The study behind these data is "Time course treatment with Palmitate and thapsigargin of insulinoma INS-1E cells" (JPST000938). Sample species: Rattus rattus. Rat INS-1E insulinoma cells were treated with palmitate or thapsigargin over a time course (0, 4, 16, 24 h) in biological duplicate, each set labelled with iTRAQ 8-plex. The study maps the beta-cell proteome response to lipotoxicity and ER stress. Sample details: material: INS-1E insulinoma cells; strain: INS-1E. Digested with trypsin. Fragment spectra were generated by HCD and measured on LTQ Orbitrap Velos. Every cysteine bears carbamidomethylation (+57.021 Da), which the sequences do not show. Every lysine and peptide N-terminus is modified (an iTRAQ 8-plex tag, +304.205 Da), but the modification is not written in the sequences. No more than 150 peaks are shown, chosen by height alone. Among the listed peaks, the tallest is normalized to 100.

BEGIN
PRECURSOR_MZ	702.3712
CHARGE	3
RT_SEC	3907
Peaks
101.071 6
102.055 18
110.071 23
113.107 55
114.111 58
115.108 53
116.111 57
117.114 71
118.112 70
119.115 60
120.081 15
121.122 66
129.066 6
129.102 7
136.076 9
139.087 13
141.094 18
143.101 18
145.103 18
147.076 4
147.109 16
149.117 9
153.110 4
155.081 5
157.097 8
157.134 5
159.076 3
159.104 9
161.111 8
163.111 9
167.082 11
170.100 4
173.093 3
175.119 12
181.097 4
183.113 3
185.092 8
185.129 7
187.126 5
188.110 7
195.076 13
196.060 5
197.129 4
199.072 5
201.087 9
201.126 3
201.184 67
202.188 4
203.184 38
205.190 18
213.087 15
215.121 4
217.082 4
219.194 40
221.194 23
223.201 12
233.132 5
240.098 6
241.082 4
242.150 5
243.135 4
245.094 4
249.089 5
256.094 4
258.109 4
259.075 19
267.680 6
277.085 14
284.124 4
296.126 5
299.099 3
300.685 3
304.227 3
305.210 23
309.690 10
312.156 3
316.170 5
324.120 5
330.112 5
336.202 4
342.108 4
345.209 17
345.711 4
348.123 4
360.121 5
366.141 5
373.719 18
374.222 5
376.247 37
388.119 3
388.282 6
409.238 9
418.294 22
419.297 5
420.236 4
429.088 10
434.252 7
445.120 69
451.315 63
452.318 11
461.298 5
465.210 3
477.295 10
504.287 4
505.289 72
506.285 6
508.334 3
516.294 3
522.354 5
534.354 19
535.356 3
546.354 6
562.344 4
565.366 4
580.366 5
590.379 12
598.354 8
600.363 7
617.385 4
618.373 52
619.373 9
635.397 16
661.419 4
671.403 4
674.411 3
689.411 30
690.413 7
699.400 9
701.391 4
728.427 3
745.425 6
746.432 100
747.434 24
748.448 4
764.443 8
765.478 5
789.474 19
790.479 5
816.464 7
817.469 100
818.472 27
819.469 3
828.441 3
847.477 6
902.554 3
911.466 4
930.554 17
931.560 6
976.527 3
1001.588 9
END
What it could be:
* AELAGALAEM(ox)ETM(ox)K	secure
Mods: oxidation on M10 and oxidation on M13 | Theoretical neutral mass: 2104.1006 Da | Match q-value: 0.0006 | Order taken from the database: E9-M10
Matched peaks: 102.055 is Imm-E, 113.107 is tag reporter, 114.111 is tag reporter, 115.108 is tag reporter, 116.111 is tag reporter, 117.114 is tag reporter, 118.112 is tag reporter, 119.115 is tag reporter, 121.122 is tag reporter, 242.150 is int LAG, 305.210 is tag ion, 330.112 is int AEM(ox)-H2O, 348.123 is int AEM(ox), 376.247 is b1, 451.315 is y1, 452.318 is y1 isotope, 477.295 is a2, 505.289 is b2, 506.285 is b2 isotope, 534.354 is y2-CH4SO, 535.356 is y2-CH4SO isotope, 590.379 is a3, 598.354 is y2, 600.363 is b3-H2O, 618.373 is b3, 619.373 is b3 isotope, 635.397 is y3-CH4SO, 661.419 is a4, 671.403 is b4-H2O, 689.411 is b4, 690.413 is b4 isotope, 699.400 is y3, 728.427 is b5-H2O, 746.432 is b5, 747.434 is b5 isotope, 748.448 is b5 2nd isotope, 764.443 is y4-CH4SO, 789.474 is a6, 790.479 is a6 isotope, 817.469 is b6, 818.472 is b6 isotope, 819.469 is b6 2nd isotope, 828.441 is y4, 902.554 is a7, 911.466 is y5-CH4SO, 930.554 is b7, 931.560 is b7 isotope, 1001.588 is b8